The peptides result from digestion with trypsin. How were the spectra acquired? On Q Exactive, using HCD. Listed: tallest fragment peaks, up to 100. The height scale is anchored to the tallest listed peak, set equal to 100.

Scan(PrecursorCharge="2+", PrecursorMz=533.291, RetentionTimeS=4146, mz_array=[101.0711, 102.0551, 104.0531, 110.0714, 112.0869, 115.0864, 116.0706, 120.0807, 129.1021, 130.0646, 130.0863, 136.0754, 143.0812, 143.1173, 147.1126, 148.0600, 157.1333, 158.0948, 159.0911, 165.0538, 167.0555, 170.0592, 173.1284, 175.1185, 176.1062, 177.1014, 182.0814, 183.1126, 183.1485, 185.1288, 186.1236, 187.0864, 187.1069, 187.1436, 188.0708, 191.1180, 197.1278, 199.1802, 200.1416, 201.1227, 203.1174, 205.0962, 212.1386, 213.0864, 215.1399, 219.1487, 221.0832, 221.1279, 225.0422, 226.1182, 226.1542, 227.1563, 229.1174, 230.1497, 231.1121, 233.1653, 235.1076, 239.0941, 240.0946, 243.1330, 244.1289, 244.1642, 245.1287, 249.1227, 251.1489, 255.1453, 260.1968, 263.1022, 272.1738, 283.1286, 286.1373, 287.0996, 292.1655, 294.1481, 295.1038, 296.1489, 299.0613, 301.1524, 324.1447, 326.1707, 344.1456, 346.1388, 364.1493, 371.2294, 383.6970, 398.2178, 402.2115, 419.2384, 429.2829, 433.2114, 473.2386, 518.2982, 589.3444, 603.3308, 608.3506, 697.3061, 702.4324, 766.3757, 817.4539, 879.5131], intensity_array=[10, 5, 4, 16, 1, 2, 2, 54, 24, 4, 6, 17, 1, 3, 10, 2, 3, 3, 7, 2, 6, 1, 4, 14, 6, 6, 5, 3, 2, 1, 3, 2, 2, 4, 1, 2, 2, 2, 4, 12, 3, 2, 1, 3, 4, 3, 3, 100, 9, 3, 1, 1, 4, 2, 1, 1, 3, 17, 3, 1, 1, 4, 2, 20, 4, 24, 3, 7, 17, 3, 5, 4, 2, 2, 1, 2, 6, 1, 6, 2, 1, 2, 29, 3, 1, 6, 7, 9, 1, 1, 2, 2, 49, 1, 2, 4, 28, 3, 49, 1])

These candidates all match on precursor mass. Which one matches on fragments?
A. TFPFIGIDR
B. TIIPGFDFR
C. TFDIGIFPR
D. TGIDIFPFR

C, sequence TFDIGIFPR. Per candidate, the matched b and y ions number 3 for A, 2 for B, 8 for C and 2 for D.

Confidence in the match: 99%
Marked peaks: 112.0869 R-NH3 immonium, 120.0807 F immonium, 175.1185 y1, 201.1227 internal DI-CO, 221.1279 a2, 229.1174 internal DI, 231.1121 b2-H2O, 235.1076 internal FD-CO, 245.1287 internal FP, 249.1227 b2, 255.1453 y2-NH3, 263.1022 internal FD, 272.1738 y2, 286.1373 internal DIG, 346.1388 b3-H2O, 364.1493 b3, 402.2115 y3-NH3, 419.2384 y3, 589.3444 y5, 702.4324 y6, 817.4539 y7